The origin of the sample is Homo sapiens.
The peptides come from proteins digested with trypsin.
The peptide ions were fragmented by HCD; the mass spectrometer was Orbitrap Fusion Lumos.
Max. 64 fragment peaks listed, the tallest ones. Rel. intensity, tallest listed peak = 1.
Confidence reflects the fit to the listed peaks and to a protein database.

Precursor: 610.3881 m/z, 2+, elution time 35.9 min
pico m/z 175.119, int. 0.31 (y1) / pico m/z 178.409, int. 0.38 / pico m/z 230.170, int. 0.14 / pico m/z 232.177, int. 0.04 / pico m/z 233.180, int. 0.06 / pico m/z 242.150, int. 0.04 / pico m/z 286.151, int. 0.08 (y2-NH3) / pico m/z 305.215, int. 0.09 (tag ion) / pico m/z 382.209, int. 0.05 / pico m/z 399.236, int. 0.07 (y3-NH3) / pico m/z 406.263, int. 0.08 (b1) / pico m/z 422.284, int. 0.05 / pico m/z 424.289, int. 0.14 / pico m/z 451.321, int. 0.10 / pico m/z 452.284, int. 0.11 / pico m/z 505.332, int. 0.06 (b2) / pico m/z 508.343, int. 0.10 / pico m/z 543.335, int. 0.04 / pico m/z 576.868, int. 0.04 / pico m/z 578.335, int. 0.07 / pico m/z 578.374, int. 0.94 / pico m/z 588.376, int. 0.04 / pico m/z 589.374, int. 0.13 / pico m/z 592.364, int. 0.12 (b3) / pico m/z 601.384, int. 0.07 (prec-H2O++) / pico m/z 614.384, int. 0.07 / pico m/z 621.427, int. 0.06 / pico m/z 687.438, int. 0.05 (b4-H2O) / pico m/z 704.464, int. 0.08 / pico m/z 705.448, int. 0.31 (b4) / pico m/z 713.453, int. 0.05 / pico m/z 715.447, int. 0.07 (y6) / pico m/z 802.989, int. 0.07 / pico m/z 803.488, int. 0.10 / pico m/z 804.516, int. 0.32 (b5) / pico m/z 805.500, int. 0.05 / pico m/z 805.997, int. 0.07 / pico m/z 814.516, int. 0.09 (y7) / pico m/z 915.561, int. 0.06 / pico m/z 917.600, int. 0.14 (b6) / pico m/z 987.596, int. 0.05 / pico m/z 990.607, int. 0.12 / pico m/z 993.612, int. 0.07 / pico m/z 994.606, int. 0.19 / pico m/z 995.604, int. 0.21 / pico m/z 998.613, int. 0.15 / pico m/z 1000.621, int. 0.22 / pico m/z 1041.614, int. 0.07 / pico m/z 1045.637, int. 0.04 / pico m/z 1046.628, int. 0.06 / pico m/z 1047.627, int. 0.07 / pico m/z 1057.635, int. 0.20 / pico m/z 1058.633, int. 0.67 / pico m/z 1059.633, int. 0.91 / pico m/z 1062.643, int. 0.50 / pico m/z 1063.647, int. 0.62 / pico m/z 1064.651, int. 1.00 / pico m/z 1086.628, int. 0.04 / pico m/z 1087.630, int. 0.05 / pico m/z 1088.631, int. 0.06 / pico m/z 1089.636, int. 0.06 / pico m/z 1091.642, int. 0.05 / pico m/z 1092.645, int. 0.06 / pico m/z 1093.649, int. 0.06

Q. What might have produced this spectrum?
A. (tmtpro)-TVSLVLQR (very high, 99%)

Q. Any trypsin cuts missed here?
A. None.

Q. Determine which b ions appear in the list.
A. b1, b2, b3, b4, b5 and b6.

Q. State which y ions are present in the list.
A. y1, y6 and y7.

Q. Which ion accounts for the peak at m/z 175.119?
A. The peak at m/z 175.119 is assigned to y1, which represents the last residue (R), charge 1+.